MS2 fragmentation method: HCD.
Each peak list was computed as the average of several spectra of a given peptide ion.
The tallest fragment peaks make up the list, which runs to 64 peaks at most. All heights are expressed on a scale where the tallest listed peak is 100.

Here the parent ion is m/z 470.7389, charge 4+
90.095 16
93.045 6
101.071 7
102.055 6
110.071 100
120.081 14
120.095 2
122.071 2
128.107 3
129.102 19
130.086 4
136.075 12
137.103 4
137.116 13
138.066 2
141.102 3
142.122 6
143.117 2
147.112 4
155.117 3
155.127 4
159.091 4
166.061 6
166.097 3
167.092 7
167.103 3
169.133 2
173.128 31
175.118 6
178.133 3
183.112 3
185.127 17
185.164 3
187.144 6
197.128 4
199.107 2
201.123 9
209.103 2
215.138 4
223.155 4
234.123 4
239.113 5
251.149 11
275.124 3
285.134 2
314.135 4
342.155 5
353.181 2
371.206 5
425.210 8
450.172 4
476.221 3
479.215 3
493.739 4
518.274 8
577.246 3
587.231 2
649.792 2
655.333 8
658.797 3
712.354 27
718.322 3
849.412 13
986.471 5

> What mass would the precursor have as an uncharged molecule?
Result 1878.926 Da; calc: (m/z − 1.00728) × 4.

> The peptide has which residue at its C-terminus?
R = arginine.

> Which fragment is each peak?
185.127	y1 +R[+10.0083]
371.206	y2 +W
518.274	y3 +F
655.333	y4 +H
712.354	y5 +G
849.412	y6 +H
425.210	y6(2+)
986.471	y7 +H
493.739	y7(2+)
658.797	y10(2+) +TND
215.138	b2 +IT
649.792	y10-18(2+)
718.322	y11-18(2+)
197.128	b2-18
187.144	a2
173.128	internal TV-28
183.112	internal TV-18
201.123	internal TV
223.155	internal LH-28
239.113	internal HT
251.149	internal LH
275.124	internal HH
285.134	internal HF
342.155	internal GHF
479.215	internal HGHF
110.071	imm(H)
120.081	imm(F)
159.091	imm(W)

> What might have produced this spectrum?
1. ITVLHTNDHHGHFWR[+10.0083] | confident, 99%

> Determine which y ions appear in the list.
y1, y2, y3, y4, y5, y6, y7 and y10.

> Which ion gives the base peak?
The peak at m/z 110.071 is imm(H): the immonium ion of histidine.

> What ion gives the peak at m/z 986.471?
You are looking at y7 at m/z 986.471, which corresponds to the last 7 residues (HHGHFWR), charge 1+.